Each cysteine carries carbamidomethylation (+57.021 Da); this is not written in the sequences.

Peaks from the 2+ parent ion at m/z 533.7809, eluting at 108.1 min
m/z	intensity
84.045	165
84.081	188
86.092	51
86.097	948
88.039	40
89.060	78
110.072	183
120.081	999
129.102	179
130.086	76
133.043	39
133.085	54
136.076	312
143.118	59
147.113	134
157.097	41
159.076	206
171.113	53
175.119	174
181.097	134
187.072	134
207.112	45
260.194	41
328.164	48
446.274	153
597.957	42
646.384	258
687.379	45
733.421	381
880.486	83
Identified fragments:
  175.12 y1 +R
  446.27 y4 +SAL
  646.38 y6 +SL
  733.42 y7 +S
  880.49 y8 +F
  187.07 b2 +DA
  88.04 a1
  159.08 a2
  86.10 imm(L/I)
  120.08 imm(F)
Putative peptide: DAFSSLSALR
Estimated probability: 99%
PTMs: none | Calculated mass: 1065.5455 Da | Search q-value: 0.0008 | Observed mass: 1065.547 Da | Residues the ladder does not order: D1-A2, S5-L6, S7-L9

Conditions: Origin (species): Mus musculus. Recorded for this sample: material: inferior vena cava tissue; time: postoperative day 7. Protease used: trypsin. Analysis was carried out on Q Exactive HF.